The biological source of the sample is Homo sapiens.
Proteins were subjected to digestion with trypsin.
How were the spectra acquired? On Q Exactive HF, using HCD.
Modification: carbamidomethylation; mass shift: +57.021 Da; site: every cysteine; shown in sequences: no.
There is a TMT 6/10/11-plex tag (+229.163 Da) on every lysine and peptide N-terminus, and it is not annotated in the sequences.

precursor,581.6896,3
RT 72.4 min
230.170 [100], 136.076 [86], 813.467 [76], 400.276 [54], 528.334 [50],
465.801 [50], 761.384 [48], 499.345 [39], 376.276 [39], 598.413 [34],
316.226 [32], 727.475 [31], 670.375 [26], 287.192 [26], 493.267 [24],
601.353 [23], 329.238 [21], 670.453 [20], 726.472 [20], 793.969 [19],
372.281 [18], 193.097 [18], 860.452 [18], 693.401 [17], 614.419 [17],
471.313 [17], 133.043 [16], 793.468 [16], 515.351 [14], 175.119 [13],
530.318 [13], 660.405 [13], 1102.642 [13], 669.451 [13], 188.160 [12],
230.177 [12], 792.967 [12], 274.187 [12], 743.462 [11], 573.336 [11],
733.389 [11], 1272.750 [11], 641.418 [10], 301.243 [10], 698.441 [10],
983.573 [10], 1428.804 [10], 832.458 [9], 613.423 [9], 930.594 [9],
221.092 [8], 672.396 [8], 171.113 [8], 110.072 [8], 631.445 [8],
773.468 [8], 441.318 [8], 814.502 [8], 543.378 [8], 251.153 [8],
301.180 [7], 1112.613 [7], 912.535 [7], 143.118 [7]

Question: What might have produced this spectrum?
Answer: GLAGLGDVAEVRK
Conf.: 0.99
Alternative assignments: -

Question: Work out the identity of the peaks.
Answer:
ion	m/z
intact tag	230.170
b7	813.467
b2	400.276
b4	528.334
y6²⁺	465.801
y1	376.276
y3²⁺	316.226
b1	287.192
a2	372.281
y3-NH3	614.419
b3	471.313
y2-NH3	515.351
y8	1102.642
y4-NH3	743.462
y10	1272.750
b5	641.418
b6	698.441
b9	983.573
a5	613.423
y6	930.594
y11²⁺	672.396
y3	631.445
y5-NH3	814.502
b10	1112.613
b8	912.535

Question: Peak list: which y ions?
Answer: y1, y3, y6, y8, y10 and y11.

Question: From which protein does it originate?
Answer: Glycogen phosphorylase, brain form (PYGB, P11216), residues 18 to 30.

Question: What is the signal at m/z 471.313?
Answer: m/z 471.313 = b3; the first 3 residues (GLA), charge 1+.